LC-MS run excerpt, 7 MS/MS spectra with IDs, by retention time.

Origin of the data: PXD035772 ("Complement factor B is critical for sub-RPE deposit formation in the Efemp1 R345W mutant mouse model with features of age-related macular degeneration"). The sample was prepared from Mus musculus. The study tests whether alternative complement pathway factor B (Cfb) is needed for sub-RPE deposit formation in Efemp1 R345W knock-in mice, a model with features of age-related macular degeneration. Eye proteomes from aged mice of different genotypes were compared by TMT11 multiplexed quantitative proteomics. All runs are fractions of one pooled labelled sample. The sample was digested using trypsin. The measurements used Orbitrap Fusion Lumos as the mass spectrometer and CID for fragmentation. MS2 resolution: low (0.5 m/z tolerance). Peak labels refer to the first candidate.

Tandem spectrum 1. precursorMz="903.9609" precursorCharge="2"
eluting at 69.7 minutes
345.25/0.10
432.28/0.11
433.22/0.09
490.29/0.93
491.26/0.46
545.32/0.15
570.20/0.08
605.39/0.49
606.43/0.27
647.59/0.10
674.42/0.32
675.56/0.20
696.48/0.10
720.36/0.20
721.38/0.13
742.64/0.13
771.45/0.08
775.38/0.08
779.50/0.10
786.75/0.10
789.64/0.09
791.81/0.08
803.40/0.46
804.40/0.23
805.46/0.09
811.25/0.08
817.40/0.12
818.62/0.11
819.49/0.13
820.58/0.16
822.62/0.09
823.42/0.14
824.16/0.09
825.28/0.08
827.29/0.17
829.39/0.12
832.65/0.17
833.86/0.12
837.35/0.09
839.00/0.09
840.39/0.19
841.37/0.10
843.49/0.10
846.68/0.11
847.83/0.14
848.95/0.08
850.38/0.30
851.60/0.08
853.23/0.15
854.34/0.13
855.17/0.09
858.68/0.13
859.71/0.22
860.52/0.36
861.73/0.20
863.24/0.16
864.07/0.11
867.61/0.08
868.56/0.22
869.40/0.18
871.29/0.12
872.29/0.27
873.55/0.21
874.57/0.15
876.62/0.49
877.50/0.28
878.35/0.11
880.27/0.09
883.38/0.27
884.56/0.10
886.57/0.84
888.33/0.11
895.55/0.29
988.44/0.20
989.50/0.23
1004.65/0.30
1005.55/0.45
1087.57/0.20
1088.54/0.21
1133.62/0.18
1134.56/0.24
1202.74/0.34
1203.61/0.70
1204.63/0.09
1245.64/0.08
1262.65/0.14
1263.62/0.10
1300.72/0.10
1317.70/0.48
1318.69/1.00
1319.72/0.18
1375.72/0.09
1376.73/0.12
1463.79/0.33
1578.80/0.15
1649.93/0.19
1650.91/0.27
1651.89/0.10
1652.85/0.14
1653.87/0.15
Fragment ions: 490.29 is y3+, 605.39 is y4+, 720.36 is y5+, 819.49 is y6+, 1004.65 is y8+, 1133.62 is y9+, 1262.65 is y10+, 1375.72 is y11+, 345.25 is b1+, 432.28 is b2+, 545.32 is b3+, 674.42 is b4+, 803.40 is b5+, 860.52 is b6+, 1087.57 is b8+, 1202.74 is b9+, 1317.70 is b10+, 1245.64 is y10-NH3+, 775.38 is a5+, 804.40 is b5+ 13C, 1263.62 is y10+ 13C
Call: (+229.16)-DSLEEGQVDDGGK(+229.16), 0.99
Theoretical neutral mass: 1805.9049 Da | Share of listed intensity explained: 27% | Observed mass: 1805.907 Da | Order taken from the database: G11-K13

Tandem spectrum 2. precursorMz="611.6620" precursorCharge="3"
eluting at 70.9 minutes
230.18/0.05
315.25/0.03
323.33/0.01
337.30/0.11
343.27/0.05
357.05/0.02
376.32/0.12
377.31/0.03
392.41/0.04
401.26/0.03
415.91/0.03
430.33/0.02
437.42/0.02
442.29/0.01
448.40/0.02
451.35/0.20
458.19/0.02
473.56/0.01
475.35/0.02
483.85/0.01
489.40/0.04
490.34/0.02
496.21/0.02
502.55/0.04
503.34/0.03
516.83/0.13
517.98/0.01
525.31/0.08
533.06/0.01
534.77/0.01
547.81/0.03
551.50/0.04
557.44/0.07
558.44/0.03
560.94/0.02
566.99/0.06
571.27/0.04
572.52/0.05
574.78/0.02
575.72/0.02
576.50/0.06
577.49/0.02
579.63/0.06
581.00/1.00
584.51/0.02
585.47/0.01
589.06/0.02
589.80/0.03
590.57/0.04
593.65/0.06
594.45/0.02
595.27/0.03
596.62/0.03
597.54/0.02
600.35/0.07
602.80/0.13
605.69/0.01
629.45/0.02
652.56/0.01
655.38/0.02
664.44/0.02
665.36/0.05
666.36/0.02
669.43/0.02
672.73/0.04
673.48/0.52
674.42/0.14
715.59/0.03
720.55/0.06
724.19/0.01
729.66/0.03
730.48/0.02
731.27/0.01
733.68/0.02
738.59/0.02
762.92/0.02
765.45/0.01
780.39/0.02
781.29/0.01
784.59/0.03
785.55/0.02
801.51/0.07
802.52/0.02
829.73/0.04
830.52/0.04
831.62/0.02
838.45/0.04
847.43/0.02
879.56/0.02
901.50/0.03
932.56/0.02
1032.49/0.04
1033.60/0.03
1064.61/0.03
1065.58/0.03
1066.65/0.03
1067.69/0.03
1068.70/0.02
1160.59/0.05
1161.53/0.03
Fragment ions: 376.32 is y1+, 489.40 is y2+, 576.50 is y3+, 673.48 is y4+, 337.30 is y4++, 801.51 is y5+, 932.56 is y6+, 669.43 is y10++, 901.50 is b6+, 451.35 is b6++, 1032.49 is b7+, 516.83 is b7++, 1160.59 is b8+, 581.00 is b8++, 377.31 is y1+ 13C, 577.49 is y3+ 13C, 674.42 is y4+ 13C, 802.52 is y5+ 13C, 1161.53 is b8+ 13C
Call: (+229.16)-EHYGNAMQPSIK(+229.16), 0.99
Theoretical neutral mass: 1831.9656 Da | Share of listed intensity explained: 52% | Observed mass: 1831.964 Da | Order taken from the database: E1-H2, Y3-A6

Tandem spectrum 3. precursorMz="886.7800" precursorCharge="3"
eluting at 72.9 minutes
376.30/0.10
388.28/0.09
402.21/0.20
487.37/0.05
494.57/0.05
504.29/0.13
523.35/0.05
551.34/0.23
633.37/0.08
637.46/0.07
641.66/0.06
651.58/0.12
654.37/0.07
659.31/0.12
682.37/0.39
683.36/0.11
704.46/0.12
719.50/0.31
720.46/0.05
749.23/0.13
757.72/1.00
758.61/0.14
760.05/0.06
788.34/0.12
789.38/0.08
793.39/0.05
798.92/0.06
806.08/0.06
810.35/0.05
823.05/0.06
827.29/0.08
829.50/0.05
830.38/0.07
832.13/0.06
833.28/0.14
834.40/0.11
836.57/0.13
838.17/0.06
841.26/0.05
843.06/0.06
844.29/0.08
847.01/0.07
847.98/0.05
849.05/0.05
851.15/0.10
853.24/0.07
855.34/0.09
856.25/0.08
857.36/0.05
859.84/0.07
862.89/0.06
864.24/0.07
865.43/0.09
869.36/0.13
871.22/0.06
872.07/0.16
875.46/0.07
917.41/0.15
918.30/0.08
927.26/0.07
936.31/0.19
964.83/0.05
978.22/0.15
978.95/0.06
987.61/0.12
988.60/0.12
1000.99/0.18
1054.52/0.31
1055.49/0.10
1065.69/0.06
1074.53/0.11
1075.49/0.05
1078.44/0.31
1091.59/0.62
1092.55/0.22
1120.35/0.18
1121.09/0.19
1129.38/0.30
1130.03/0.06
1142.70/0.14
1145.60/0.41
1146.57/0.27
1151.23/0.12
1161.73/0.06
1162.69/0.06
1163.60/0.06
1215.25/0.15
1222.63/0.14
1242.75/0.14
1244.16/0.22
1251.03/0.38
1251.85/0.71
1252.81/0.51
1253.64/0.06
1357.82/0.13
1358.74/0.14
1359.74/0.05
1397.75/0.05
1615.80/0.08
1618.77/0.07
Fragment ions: 376.30 is y1+, 504.29 is y2+, 633.37 is y3+, 704.46 is y4+, 833.28 is y5+, 987.61 is y7+, 1074.53 is y8+, 1161.73 is y9+, 1357.82 is y11+, 757.72 is y12++, 936.31 is y15++, 1000.99 is y16++, 1129.38 is y18++, 402.21 is b2+, 659.31 is b4+, 788.34 is b5+, 917.41 is b6+, 1145.60 is b8+, 651.58 is b9++, 836.57 is b13++, 978.22 is b16++, 1078.44 is b18++, 487.37 is y2-NH3+, 749.23 is b11++ or y12-NH3++, 918.30 is b6+ 13C, 1075.49 is y8+ 13C, 1146.57 is b8+ 13C
Call: (+229.16)-GDQEEELDRPVSSPGEAEQK(+229.16), 0.99
Theoretical neutral mass: 2657.3186 Da | Share of listed intensity explained: 35% | Observed mass: 2657.318 Da | Order taken from the database: G1-D2, Q3-E4, L7-D8, P10-V11, P14-G15

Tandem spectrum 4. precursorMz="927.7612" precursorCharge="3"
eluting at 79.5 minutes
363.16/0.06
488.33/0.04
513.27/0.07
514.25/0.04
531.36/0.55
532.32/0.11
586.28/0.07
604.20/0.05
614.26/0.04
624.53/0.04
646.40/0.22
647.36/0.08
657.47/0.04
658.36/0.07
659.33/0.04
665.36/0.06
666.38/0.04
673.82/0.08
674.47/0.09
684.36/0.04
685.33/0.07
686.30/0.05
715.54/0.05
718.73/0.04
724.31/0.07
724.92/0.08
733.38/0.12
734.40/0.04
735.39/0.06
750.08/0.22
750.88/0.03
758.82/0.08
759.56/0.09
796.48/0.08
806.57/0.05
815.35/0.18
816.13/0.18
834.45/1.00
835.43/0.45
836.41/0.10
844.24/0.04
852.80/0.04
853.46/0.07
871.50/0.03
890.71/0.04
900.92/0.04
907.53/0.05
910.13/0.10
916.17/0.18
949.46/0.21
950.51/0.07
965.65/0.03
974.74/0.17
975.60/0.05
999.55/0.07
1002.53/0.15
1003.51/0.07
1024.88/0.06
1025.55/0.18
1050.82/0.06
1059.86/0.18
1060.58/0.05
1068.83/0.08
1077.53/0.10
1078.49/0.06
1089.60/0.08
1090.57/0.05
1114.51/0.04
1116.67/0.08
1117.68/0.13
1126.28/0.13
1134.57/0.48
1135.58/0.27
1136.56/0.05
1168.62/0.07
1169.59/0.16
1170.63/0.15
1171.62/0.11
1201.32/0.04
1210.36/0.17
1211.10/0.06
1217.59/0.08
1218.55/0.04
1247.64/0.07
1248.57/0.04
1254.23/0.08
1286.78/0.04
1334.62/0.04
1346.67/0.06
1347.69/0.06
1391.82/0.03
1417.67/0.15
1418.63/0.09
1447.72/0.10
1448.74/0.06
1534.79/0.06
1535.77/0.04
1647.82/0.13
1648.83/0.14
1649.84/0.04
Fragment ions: 363.16 is y3+, 531.36 is y5+, 646.40 is y6+, 733.38 is y7+, 949.46 is y9+, 1077.53 is y10+, 1134.57 is y11+, 1247.64 is y12+, 624.53 is y12++, 1334.62 is y13+, 488.33 is b2+, 735.39 is b4+, 1002.53 is b7+, 1089.60 is b8+, 1217.59 is b9+, 1346.67 is b10+, 673.82 is b10++, 1447.72 is b11+, 1534.79 is b12+, 1647.82 is b13+, 1126.28 is b19++, 1210.36 is b21++, 1417.67 is y14-H2O+, 815.35 is b13-H2O++, 834.45 is y8+ or b5+, 974.74 is y19++ or b16++, 532.32 is y5+ 13C, 647.36 is y6+ 13C, 734.40 is y7+ 13C, 950.51 is y9+ 13C, 1003.51 is b7+ 13C, 1078.49 is y10+ 13C, 1090.57 is b8+ 13C, 1135.58 is y11+ 13C, 1218.55 is b9+ 13C, 1248.57 is y12+ 13C, 1347.69 is b10+ 13C, 1418.63 is y14-H2O+ 13C, 1448.74 is b11+ 13C, 1535.77 is b12+ 13C, 1648.83 is b13+ 13C
Call: (+229.16)-EESC(+57.02)VPASQETSLGQDTSDPASTR, 0.99
Theoretical neutral mass: 2780.2610 Da | Share of listed intensity explained: 55% | Observed mass: 2780.262 Da | Order taken from the database: E1-E2, S3-C4, V5-A7, D16-T17, P20-A21, S22-R24

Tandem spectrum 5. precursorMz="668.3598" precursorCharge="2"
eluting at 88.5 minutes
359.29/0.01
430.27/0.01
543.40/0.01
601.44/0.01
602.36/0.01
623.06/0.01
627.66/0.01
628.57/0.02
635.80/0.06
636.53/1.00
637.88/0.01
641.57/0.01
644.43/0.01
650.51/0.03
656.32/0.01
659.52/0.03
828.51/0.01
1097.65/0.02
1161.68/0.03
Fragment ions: 359.29 is b1+, 430.27 is b2+, 543.40 is b3+, 644.43 is b4+, 828.51 is b6+, 1161.68 is b9+, 659.52 is parent-H2O++
Call: (+229.16)-EALTLAM(+15.99)ADR, 0.90
Theoretical neutral mass: 1334.7067 Da | Share of listed intensity explained: 9% | Observed mass: 1334.705 Da | Order taken from the database: L5-A6, M7-D9

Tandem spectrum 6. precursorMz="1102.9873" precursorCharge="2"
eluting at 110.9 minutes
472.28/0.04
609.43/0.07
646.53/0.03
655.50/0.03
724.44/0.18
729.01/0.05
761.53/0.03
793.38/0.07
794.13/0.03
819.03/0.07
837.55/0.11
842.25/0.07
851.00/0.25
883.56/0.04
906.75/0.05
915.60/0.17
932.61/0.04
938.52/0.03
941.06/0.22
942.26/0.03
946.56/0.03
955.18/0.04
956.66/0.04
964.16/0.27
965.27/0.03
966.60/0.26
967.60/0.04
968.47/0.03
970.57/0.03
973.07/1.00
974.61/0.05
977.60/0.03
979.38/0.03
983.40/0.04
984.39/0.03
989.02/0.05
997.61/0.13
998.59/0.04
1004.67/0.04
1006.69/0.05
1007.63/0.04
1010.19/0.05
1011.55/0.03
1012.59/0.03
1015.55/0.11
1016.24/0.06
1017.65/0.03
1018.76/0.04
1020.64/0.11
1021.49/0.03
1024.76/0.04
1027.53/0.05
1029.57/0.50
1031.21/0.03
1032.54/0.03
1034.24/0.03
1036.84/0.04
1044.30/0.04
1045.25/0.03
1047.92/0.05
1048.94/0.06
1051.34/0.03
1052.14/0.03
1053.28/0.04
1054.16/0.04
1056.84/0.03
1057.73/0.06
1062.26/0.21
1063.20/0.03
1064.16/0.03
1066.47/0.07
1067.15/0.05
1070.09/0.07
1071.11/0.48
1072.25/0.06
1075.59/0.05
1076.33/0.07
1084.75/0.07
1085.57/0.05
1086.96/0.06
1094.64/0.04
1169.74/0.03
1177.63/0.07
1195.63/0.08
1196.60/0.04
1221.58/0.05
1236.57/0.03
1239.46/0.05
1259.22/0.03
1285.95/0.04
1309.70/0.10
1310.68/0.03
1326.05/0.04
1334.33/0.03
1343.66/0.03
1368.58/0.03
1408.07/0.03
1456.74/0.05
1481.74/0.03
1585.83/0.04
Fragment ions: 1239.46 is y10+, 1368.58 is y11+, 1481.74 is y12+, 472.28 is b2+, 609.43 is b3+, 724.44 is b4+, 837.55 is b5+, 966.60 is b6+, 1094.64 is b7+, 1195.63 is b8+, 1309.70 is b9+, 1456.74 is b10+, 1585.83 is b11+, 851.00 is b12++, 973.07 is b14++, 1029.57 is b15++, 1221.58 is y10-H2O+, 1177.63 is b8-H2O+, 964.16 is b14-H2O++, 1020.64 is b15-H2O++, 938.52 is a6+, 967.60 is b6+ 13C, 1196.60 is b8+ 13C, 1310.68 is b9+ 13C
Call: (+229.16)-EIHDLEQTNM(+15.99)EDEDIE, 0.99
Theoretical neutral mass: 2203.9630 Da | Share of listed intensity explained: 45% | Observed mass: 2203.960 Da | Order taken from the database: E1-I2, E13-D14

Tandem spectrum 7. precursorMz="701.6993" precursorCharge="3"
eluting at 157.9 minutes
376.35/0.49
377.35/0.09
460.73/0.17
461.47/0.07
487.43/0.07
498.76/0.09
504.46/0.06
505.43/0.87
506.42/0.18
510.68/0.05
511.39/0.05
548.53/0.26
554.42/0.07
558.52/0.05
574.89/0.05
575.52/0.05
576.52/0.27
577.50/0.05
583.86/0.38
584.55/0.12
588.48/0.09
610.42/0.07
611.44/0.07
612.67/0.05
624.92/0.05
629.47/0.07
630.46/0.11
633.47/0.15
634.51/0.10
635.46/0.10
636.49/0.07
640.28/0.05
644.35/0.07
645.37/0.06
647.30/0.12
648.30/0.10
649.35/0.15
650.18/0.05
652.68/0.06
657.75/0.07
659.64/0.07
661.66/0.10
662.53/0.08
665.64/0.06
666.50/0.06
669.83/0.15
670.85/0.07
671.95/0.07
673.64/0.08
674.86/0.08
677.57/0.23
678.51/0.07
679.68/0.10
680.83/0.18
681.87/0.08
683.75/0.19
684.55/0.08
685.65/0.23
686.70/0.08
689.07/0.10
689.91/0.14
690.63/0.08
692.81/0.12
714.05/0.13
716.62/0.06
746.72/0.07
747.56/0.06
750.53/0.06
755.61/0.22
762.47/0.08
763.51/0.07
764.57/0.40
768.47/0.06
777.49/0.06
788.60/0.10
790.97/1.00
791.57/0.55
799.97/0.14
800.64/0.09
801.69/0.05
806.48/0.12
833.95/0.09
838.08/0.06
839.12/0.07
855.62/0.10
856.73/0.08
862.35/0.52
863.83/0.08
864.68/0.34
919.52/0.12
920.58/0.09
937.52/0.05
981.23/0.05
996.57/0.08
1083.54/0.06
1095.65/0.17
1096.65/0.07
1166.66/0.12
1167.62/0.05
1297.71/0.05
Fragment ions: 376.35 is y1+, 505.43 is y2+, 576.52 is y3+, 677.57 is y4+, 806.48 is y5+, 937.52 is y6+, 554.42 is y8++, 996.57 is b7+, 498.76 is b7++, 1095.65 is b8+, 548.53 is b8++, 1166.66 is b9+, 583.86 is b9++, 1297.71 is b10+, 649.35 is b10++, 714.05 is b11++, 764.57 is b12++, 799.97 is b13++, 864.68 is b14++, 487.43 is y2-H2O+, 558.52 is y3-H2O+, 919.52 is y6-H2O+, 755.61 is b12-H2O++, 790.97 is b13-H2O++, 855.62 is b14-H2O++, 377.35 is y1+ 13C, 506.42 is y2+ 13C, 577.50 is y3+ 13C, 678.51 is y4+ 13C, 1096.65 is b8+ 13C, 1167.62 is b9+ 13C
Call: (+229.16)-AFVDNYGVAMETAEK(+229.16), 0.99
Theoretical neutral mass: 2102.0760 Da | Share of listed intensity explained: 49% | Observed mass: 2102.076 Da | Order taken from the database: A1-G7